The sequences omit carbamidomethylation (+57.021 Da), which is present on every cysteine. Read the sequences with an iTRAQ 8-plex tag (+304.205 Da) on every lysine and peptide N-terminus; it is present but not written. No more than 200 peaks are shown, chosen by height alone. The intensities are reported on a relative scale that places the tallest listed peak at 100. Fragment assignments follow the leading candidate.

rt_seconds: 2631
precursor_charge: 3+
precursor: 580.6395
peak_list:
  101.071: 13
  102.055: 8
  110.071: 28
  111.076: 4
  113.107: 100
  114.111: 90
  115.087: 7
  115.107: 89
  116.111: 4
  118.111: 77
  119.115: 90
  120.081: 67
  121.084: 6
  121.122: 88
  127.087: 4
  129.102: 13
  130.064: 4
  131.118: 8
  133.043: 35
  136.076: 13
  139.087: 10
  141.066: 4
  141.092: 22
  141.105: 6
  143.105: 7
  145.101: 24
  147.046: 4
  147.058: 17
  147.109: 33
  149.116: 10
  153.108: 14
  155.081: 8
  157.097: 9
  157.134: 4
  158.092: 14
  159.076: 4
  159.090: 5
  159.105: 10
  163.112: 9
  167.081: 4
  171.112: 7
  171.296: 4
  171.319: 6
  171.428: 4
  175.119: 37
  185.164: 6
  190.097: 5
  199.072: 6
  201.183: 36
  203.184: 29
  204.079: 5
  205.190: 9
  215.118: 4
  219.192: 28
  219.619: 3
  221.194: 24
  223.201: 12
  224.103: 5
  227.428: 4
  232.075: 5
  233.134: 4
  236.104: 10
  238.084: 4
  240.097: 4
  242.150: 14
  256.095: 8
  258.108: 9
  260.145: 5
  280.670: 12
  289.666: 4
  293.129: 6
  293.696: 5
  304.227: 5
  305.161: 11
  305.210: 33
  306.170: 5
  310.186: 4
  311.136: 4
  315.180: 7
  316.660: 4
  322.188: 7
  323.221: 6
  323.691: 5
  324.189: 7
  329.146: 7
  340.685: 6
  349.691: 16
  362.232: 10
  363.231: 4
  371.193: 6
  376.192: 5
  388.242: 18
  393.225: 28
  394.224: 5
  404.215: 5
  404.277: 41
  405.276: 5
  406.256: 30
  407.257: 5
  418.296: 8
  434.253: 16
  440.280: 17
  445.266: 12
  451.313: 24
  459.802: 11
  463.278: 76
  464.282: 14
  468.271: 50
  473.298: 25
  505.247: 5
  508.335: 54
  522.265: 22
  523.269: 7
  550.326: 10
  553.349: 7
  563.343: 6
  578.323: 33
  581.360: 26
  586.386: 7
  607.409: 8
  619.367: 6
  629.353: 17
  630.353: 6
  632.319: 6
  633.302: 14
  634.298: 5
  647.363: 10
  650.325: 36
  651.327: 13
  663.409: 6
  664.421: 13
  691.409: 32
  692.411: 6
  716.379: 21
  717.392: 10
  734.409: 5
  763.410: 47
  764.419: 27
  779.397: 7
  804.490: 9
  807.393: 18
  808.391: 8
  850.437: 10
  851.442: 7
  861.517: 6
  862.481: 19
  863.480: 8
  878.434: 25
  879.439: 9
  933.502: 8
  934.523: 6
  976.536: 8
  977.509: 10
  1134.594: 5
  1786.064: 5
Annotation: y1 175.12, y2 322.19, y3 393.23, y4 522.27, y5 650.33, y6 763.41, y7 862.48, y8 933.50, b1 406.26, b2 463.28, b4 647.36, b5 807.39, b6 878.43, b7 977.51, y1-NH3 158.09, y2-NH3 305.16, y3-NH3 376.19, y4-NH3 505.25, y5-H2O 632.32, y5-NH3 633.30, y5-H2O++ 316.66, b2-H2O 445.27, b4-H2O 629.35, a4 619.37, a5 779.40, a6 850.44, QEA-H2O internal 311.14, QEA internal 329.15, LQE internal 371.19, Q immonium 101.07, E immonium 102.06, C(cam) immonium 133.04, tag ion 305.21, tag reporter 113.11, tag reporter 114.11, tag reporter 115.11, tag reporter 116.11, tag reporter 118.11, tag reporter 119.12, tag reporter 121.12, b1 isotope 407.26, b2 isotope 464.28, y4 isotope 523.27, b4-H2O isotope 630.35, y5 isotope 651.33, y6 isotope 764.42, b5 isotope 808.39, a6 isotope 851.44, y7 isotope 863.48, b6 isotope 879.44
Best match: TGPSCAVLQEAFR (99%)
Modified residues: only the fixed ones | Molecular formula: C68[13C]7H122N21[15N]O23S | Precursor mass error: -0.7 ppm | Matched intensity: 50% | Taxon: Capra hircus | Measured neutral mass: 1738.897 Da

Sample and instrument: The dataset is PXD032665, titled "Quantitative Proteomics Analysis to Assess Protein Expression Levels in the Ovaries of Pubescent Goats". Organism(s): Capra hircus. Experimental condition: strain: Anhui white goat; material: ovary; itraq mix: prepubertal and pubertal ovaries. Proteolysis: trypsin. These spectra were measured on Q Exactive HF.